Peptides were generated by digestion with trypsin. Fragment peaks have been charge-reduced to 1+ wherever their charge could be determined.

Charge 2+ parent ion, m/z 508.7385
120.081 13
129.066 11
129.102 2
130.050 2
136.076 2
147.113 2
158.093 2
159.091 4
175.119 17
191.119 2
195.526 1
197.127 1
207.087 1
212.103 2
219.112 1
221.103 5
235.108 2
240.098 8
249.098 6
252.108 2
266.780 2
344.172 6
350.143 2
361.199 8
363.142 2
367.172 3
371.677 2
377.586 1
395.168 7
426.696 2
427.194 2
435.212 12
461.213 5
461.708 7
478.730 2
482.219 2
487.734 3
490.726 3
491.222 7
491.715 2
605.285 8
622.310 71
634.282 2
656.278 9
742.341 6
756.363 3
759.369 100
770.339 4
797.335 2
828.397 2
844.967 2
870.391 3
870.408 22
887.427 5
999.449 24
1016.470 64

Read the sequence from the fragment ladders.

With m/z 508.7385 and charge 2+, the precursor has a neutral mass of 1015.462 Da.

Start at 19.018 (water plus a proton) and follow the y series from the C-terminus:
y1 175.119: +156.101 = R
y2 361.199: +186.080 = W
y4 622.310: +261.111 = tentatively F + N, order unknown
y5 759.369: +137.059 = H
y6 887.427: +128.058 = Q
Gap between the last y ion and the whole peptide (MH+): 129.04 = a mass that would fit E

The b series goes from the N-terminus, and its starting value is a proton (1.007):
b1 130.050: +129.043 = a mass that would fit E
b3 395.168: +265.118 = tentatively H + Q, order unknown
b5 656.278: +261.110 = tentatively F + N, order unknown
End of the b ladder to MH+ - H2O: 342.18 = tentatively R + W, order unknown

Partial sequence: [129.043 Da]QH[261.110 Da]WR.

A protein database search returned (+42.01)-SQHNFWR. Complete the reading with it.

- (+42.01)-S: calculated 129.043, observed 129.043
- NF: calculated 261.111, observed 261.110
Calculated mass 1015.462 Da; observed 1015.462 Da.

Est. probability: 99%
Labelled peaks:
175.12,y1
361.20,y2
622.31,y4
759.37,y5
887.43,y6
130.05,b1
395.17,b3
656.28,b5
158.09,y1-NH3
344.17,y2-NH3
605.29,y4-NH3
742.34,y5-NH3
371.68,y5-NH3^2+
870.41,y6-NH3
240.10,b2-H2O
367.17,a3
1016.47,prec
252.11,int. HN
120.08,immonium F
159.09,immonium W